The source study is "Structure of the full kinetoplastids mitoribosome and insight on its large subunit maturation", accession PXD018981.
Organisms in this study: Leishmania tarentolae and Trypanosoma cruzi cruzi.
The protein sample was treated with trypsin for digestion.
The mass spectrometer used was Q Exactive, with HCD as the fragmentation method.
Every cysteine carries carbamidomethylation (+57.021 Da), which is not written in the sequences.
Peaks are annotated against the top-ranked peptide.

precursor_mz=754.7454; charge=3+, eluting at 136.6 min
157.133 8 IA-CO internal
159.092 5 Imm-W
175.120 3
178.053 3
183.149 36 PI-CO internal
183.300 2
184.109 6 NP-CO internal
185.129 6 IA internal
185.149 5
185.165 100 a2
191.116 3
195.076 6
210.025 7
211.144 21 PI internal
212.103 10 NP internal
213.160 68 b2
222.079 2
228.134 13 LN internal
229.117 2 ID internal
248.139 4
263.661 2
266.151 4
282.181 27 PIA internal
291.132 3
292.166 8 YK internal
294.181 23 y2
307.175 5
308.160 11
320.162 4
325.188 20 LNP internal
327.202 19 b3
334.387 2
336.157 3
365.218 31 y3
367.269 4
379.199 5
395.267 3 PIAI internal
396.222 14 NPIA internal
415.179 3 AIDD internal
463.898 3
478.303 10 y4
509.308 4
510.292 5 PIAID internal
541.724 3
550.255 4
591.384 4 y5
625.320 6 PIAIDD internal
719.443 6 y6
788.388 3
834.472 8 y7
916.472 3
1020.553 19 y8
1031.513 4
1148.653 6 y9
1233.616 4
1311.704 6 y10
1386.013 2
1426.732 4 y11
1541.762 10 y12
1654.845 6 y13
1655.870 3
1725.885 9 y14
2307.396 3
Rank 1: VLNPIAIDDYKWDQLIAFK, confident
Modified residues: none; Precursor mass error: +2.1 ppm; Matched intensity: 82%; Bonds covered: 15 of 18; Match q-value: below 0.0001; Neutral mass: 2261.214 Da